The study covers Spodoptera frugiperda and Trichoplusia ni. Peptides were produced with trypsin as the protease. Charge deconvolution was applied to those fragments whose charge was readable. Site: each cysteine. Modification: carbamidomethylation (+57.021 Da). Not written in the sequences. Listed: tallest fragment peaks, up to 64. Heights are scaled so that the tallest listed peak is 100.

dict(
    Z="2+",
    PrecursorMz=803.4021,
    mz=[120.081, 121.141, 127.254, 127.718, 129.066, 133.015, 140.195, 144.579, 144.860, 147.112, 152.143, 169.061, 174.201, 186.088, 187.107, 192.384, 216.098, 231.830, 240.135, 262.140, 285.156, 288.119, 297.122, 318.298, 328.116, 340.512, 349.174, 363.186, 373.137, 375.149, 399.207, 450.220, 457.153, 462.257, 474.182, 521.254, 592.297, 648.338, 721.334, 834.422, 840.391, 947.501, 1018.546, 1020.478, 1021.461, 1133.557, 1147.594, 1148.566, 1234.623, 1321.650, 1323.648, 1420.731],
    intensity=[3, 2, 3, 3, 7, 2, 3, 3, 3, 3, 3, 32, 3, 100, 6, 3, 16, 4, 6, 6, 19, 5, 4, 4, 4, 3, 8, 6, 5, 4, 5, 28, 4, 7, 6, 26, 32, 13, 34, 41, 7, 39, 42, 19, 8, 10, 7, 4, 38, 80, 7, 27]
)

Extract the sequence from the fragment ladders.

The precursor m/z of 803.4021 at charge 2+ translates to a neutral mass of 1604.790 Da.

Take water plus a proton (19.018) as the start and read the y series from the C-terminus:
y1 147.112: +128.094 = K
y2 262.140: +115.028 = D
y3 363.186: +101.046 = T
y4 450.220: +87.034 = S
y5 521.254: +71.034 = A
y6 592.297: +71.043 = A
y7 721.334: +129.037 = E
y8 834.422: +113.088 = L/I
y9 947.501: +113.079 = L/I
y10 1018.546: +71.045 = A
y11 1147.594: +129.048 = E
y12 1234.623: +87.029 = S
y13 1321.650: +87.027 = S
y14 1420.731: +99.081 = V
MH+ - last y ion: 185.07 = a mass that would fit A + N, or G + Q

b series | from N-terminus | start H+ (1.007):
b2 186.088: +185.081 = a mass that would fit A + N, or G + Q
b3 285.156: +99.068 = V

Putting the steps together: [185.081 Da]VSSEALLEAASTDK. This is not a full sequence. Any L could be I.

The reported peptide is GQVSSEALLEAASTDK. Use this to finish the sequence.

GQ weighs 185.080, for the gap of 185.081.
Calculated mass 1604.789 Da; observed 1604.790 Da.

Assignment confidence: high
Annotation: y1 147.112, b2-NH3 169.061, b2 186.088, internal VS 187.107, y2 262.140, b3 285.156, internal SEA 288.119, y3 363.186, internal SSEA 375.149, y4 450.220, y5 521.254, y6 592.297, y7 721.334, y8 834.422, y9 947.501, y10 1018.546, y11 1147.594, y12 1234.623, y13 1321.650, y14 1420.731